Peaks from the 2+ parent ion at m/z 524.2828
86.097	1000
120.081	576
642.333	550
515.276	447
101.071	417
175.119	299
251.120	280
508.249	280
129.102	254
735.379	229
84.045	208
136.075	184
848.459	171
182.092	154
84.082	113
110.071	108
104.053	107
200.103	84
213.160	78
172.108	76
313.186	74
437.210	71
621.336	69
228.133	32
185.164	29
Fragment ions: 175.119 = y1, 437.210 = y3, 508.249 = y4, 621.336 = y5, 735.379 = y6, 848.459 = y7, 200.103 = b2, 313.186 = b3, 182.092 = b2-H2O, 101.071 = a1, 172.108 = a2, 515.276 = p-H2O(2+), 228.133 = internal IN, 84.045 = Q-NH3 immonium, 86.097 = L/I immonium, 120.081 = F immonium
Match: QAINLAFDR
Confidence in the match: 0.99
Also possible: -
Modified residues: none
Monoisotopic mass: 1046.5509 Da
Precursor error: +0.1 ppm
Bonds covered: 6 of 8
From protein: Periplasmic dipeptide transport protein (dppA-IV, Q88C98)
Protein positions: 304-312
Precursor neutral mass: 1046.551 Da
Stretches of unproven order: Q1-A2, F7-D8

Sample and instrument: The sample was obtained from Pseudomonas putida KT2440. The study asks how loss of the tRNA pseudouridine synthases TruA or RluA changes the proteome of Pseudomonas putida, in relation to an elevated mutation frequency. Wild-type, truA deletion and rluA deletion strains were grown in three independent cultures each to mid-log phase and compared by label-free whole-cell proteomics. Proteins were proteolysed with trypsin. Run on LTQ Orbitrap XL.